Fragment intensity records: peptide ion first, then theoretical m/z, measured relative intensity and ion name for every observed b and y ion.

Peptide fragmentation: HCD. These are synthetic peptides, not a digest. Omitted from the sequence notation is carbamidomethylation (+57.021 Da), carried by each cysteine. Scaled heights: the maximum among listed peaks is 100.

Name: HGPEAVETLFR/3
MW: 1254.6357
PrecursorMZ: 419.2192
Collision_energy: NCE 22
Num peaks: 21
175.119 7 y1
195.088 1 b2
211.095 1 b4^2
218.139 2 y3^2
246.614 4 b5^2
268.663 5 y4^2
296.148 4 b6^2
322.187 22 y2
333.184 1 y5^2
360.669 2 b7^2
382.719 2 y6^2
411.193 3 b8^2
421.183 13 b4
435.271 16 y3
492.220 100 b5
536.319 49 y4
591.289 39 b6
665.362 55 y5
720.331 10 b7
764.430 2 y6
821.379 3 b8

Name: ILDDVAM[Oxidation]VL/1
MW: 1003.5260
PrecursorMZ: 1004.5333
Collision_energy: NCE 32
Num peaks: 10
227.175 41 b2
231.170 16 y2
342.202 25 b3
378.206 34 y3
449.243 17 y4
457.229 100 b4
556.298 39 b5
627.335 64 b6
774.370 56 b7
873.439 16 b8

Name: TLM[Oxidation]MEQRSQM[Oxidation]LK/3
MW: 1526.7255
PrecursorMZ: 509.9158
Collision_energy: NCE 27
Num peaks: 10
147.113 5 y1
215.139 15 b2
260.197 3 y2
362.174 1 b3
453.745 6 y7^2
518.266 7 y8^2
583.786 28 y9^2
657.304 100 y10^2
713.846 8 y11^2
778.424 3 y6

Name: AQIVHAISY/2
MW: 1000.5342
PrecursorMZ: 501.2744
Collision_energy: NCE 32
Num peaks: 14
182.081 100 y1
200.103 66 b2
269.113 60 y2
275.161 4 b5^2
310.679 2 b6^2
313.187 14 b3
412.255 4 b4
549.314 18 b5
590.293 13 y5
620.352 48 b6
689.362 7 y6
733.436 17 b7
802.446 18 y7
820.468 8 b8

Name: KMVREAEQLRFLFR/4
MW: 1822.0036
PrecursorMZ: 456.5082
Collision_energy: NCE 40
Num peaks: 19
175.119 27 y1
322.187 7 y2
369.724 1 y5^2
422.721 1 b7^2
426.266 2 y6^2
435.271 7 y3
488.941 3 y11^3
490.295 11 y7^2
501.282 1 b12^3
521.963 26 y12^3
543.292 1 b9^2
554.817 4 y8^2
565.643 100 y13^3
582.340 17 y4
590.335 10 y9^2
621.343 1 b10^2
654.857 11 y10^2
694.877 2 b11^2
715.392 1 b6

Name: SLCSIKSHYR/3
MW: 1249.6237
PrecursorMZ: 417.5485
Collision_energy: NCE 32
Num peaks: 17
175.119 24 y1
201.123 19 b2
238.124 4 y3^2
281.640 4 y4^2
338.182 17 y2
345.688 20 y5^2
361.154 10 b3
402.230 12 y6^2
445.746 31 y7^2
475.241 25 y3
525.761 100 y8^2
562.273 88 y4
582.303 7 y9^2
690.368 72 y5
803.452 21 y6
890.484 12 y7
1050.515 1 y8